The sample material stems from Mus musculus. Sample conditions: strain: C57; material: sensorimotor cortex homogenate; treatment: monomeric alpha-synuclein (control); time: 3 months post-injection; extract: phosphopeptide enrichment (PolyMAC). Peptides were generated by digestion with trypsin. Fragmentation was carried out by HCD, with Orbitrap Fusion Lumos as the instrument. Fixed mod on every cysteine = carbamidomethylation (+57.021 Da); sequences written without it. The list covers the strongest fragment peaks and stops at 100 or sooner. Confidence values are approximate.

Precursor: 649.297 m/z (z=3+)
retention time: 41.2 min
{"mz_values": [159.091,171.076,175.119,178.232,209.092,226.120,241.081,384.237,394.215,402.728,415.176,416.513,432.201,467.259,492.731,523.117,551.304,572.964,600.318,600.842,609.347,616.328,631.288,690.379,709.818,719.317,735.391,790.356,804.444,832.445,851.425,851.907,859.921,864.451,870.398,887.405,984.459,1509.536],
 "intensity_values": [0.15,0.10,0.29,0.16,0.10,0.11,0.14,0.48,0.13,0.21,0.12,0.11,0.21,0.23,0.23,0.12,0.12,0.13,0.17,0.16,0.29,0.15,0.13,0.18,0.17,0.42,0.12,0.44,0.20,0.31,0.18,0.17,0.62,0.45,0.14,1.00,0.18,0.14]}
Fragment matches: {"y1 +R": 175.119, "y3 +PC": 432.201, "y6 +GTE": 719.317, "y7 +A": 790.356, "y8 +P": 887.405, "y9 +P": 984.459, "y9++": 492.731, "b3 +RVQ": 384.237, "b5 +PQ": 609.347, "y3-NH3": 415.176, "b7-H3PO4": 864.451, "int. QP": 226.120, "immonium W": 159.091}
Leading candidate: RVQPQWS[+79.9663]PPAGTEPCR
How sure: 0.99
Intensity explained: 50%
Bond coverage: 8 of 15
Protein: Cysteine--tRNA ligase, cytoplasmic (Cars1, Q9ER72)
Location: 96-111
Taxon: Mus musculus
Order taken from the database: R1-Q3, P4-Q5, W6-S7, G11-E13, P14-C15